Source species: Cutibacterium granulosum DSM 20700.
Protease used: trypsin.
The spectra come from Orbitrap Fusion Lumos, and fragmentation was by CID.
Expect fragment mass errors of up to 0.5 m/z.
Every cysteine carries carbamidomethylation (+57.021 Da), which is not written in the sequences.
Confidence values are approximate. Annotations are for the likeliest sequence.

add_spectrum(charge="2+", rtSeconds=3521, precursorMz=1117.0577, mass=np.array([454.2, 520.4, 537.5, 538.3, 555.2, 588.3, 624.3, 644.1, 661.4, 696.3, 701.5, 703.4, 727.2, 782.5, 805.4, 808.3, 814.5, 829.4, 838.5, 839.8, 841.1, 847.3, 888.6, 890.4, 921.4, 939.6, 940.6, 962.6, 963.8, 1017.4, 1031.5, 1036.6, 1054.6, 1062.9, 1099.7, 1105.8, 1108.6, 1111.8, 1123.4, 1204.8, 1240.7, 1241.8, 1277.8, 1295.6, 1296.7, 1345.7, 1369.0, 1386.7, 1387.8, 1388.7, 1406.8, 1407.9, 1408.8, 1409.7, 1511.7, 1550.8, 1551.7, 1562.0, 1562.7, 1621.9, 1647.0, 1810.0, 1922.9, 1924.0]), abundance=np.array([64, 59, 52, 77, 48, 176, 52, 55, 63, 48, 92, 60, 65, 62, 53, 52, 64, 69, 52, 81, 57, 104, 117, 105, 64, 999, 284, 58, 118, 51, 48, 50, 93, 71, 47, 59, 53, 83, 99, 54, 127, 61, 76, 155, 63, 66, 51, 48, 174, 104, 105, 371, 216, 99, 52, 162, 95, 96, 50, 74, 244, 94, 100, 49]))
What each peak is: 588.3 y_4, 701.5 y_5 +I, 838.5 y_6 +H, 1386.7 y_11, 847.3 b_8, 1123.4 b_10 +FE, 921.4 y_7-H2O, 1036.6 y_8-NH3, 829.4 b_8-H2O, 1277.8 b_12-NH3, 939.6 y_7 or y_16²⁺
Possible sequences: {"IELADAAYFEGNTHIYLHR": "very likely, 90%"}
Theoretical neutral mass: 2232.0964 Da | Matched intensity: 27% | Protein match: Elongation factor Ts (tsf, U1F3E8) | Precursor neutral mass: 2232.101 Da | Order not fixed by the main ion series: I1-Y8, F9-E10, G11-T13, Y16-R19